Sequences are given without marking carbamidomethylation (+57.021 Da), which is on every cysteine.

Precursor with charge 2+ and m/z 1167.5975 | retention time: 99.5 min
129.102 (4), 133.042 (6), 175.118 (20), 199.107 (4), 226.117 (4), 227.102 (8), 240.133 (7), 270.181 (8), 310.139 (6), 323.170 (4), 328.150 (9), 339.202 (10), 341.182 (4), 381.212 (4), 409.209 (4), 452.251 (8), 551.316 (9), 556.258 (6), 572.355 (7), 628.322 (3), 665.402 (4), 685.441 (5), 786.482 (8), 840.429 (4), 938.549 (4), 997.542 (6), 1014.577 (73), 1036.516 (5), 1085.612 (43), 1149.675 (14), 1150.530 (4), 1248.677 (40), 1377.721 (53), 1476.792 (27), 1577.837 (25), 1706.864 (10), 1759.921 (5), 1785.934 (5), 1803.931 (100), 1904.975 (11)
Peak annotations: 175.118 y(1); 572.355 y(5); 685.441 y(6); 786.482 y(7); 1014.577 y(9); 1085.612 y(10); 1248.677 y(11); 1377.721 y(12); 1476.792 y(13); 1577.837 y(14); 1706.864 y(15); 1803.931 y(16); 1904.975 y(17); 270.181 b(3); 628.322 b(6); 997.542 y(9)-NH3; 1785.934 y(16)-H2O; 199.107 internal-TP; 227.102 internal-PE; 310.139 internal-TPE-H2O; 328.150 internal-TPE; 556.258 internal-PETVE; 133.042 imm. C(cam)
Best match: LGVCTPETVEYAPMTLGQVLR (confident)
Modifications: only the fixed ones | Formula: C102H168N26O32S2 | Error: +1.9 ppm | Matched intensity: 83% | Taxon: Toxoplasma gondii | Residues whose order the peaks leave open: L1-V3, P13-M14, G17-L20

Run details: The sample was obtained from Toxoplasma gondii ME49. Proteolytic enzyme: trypsin. The mass spectrometer used for acquisition was Orbitrap Eclipse.